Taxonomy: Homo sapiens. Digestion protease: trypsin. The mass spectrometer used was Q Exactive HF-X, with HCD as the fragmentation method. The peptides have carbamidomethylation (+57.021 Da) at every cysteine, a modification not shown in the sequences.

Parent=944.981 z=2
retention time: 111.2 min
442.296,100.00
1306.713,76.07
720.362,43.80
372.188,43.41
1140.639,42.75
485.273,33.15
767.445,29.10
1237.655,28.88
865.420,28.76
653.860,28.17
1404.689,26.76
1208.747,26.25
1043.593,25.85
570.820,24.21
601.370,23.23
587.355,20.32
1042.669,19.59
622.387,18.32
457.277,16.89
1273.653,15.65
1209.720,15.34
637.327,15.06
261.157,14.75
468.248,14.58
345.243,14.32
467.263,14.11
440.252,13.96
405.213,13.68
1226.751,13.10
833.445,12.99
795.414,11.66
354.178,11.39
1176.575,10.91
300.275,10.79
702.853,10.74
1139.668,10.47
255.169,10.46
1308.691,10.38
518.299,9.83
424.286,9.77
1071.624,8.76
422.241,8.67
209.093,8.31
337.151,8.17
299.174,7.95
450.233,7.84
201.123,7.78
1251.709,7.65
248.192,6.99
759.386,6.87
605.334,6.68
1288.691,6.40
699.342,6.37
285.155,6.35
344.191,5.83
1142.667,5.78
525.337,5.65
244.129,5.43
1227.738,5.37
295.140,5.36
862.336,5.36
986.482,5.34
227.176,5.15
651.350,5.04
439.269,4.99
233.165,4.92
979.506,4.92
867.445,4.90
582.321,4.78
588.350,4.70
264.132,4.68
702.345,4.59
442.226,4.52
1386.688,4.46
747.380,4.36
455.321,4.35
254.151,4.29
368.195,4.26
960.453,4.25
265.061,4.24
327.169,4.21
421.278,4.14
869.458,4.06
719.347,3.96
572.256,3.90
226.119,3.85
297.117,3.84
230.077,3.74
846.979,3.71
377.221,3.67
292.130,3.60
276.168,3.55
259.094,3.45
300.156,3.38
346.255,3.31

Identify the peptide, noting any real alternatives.
1) SVGQLPS[+79.9663]PPLLPT[+79.9663]PPPK[+4.0251] (prob. 0.99)

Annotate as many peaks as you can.
mz,ion
226.12,b3-H2O
227.18,internal LL
244.13,b3
248.19,y2
265.06,internal PS[+79.9663]
285.16,internal VGQ
344.19,a4
345.24,y3
354.18,b4-H2O
372.19,b4
421.28,internal PPLL
424.29,y4-H2O
442.30,y4
457.28,a5
467.26,b5-H2O
468.25,b5-NH3
485.27,b5
525.34,y5-H3PO4
570.82,y10++
582.32,b6
605.33,y11-H3PO4++
622.39,y6-H3PO4
651.35,b7-H3PO4
653.86,y12-H3PO4++
702.35,y6-H2O
702.85,y12++
720.36,y6
759.39,y13++
833.45,y7
1042.67,y10-H3PO4
1043.59,y9
1071.62,b11-H3PO4
1140.64,y10
1306.71,y12-H3PO4
1386.69,y12-H2O
1404.69,y12

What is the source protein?
Phosphatase and actin regulator 3 (PHACTR3, Q96KR7), residues 224 to 240.

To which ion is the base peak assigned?
mz=442.296; ion=y4; description=the last 4 residues (PPPK), charge 1+

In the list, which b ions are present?
b3, b4, b5 and b6.